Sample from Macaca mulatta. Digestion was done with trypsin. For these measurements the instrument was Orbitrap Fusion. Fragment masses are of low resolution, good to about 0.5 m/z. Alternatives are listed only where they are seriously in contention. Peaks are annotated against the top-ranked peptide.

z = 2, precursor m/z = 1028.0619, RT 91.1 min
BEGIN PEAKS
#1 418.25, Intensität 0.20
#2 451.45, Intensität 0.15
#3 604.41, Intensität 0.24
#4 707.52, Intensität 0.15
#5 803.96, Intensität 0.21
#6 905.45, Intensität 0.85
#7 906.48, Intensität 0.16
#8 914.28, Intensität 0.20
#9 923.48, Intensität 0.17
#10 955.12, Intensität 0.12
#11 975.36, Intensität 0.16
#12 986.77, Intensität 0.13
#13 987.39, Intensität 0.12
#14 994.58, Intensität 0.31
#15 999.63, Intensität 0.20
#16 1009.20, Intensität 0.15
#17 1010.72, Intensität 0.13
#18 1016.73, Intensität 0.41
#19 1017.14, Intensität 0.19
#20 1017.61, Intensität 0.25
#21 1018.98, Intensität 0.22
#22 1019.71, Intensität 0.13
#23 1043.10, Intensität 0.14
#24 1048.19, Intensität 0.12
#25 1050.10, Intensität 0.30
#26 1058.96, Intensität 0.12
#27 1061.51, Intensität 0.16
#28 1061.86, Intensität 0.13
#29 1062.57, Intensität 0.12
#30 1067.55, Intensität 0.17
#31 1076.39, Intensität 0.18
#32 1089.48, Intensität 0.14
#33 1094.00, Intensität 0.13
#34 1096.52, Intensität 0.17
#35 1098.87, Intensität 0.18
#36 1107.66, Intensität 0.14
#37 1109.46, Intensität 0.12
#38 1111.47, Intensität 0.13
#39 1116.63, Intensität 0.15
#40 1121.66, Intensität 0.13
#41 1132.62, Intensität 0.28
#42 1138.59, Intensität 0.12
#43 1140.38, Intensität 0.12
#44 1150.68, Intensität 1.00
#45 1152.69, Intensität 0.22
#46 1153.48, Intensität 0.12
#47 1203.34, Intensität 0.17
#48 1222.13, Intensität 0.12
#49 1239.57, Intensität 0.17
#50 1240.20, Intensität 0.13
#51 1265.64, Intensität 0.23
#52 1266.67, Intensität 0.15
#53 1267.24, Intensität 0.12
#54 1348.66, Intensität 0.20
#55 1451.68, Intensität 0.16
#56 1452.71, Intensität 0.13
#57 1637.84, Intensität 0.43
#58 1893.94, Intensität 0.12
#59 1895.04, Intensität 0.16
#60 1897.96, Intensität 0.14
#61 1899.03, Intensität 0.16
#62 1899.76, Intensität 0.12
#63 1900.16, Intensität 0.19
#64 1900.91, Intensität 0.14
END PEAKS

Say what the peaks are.
y8 1150.68
b4 905.45
y11 1637.84
y6 994.58
b7 1132.62
b2 604.41
y9 1265.64
prec-H2O^2 1018.98
b9 1348.66
b1 418.25
y5 923.48
b6 1061.51
y10 1451.68
y1 451.45
y3 707.52
y9 isotope 1266.67
y10 isotope 1452.71

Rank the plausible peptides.
(tmtpro)-LWWDGVASEQQK(tmtpro)
Reliability: 0.99
Other possibilities: none in contention